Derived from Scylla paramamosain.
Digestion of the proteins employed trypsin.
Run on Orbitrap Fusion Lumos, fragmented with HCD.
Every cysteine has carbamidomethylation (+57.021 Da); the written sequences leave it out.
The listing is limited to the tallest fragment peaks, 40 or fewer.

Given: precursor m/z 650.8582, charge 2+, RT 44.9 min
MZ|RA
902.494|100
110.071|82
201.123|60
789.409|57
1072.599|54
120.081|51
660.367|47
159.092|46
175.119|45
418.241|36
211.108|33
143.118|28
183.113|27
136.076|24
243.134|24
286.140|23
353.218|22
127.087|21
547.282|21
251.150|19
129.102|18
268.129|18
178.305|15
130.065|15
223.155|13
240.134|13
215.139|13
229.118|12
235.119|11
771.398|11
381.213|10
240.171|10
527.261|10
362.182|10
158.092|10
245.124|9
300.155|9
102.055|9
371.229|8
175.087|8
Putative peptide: EVGILEIEGVSR - confident
Modifications: none
Chemical formula: C56H97N15O20
Explained intensity: 57%
Cleavages seen: 8 of 11
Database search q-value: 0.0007
Source protein: Uncharacterized protein (O3P69_009997, A0AAW0SNL7)
Taxon: Scylla paramamosain
Neutral mass: 1299.702 Da
Peak identities: 175.119 = y1; 418.241 = y4; 547.282 = y5; 660.367 = y6; 789.409 = y7; 902.494 = y8; 1072.599 = y10; 229.118 = b2; 286.140 = b3; 158.092 = y1-NH3; 245.124 = y2-NH3; 771.398 = y7-H2O; 211.108 = b2-H2O; 268.129 = b3-H2O; 381.213 = b4-H2O; 102.055 = a1; 201.123 = a2; 215.139 = LE-CO internal; 243.134 = LE internal; 300.155 = IEG internal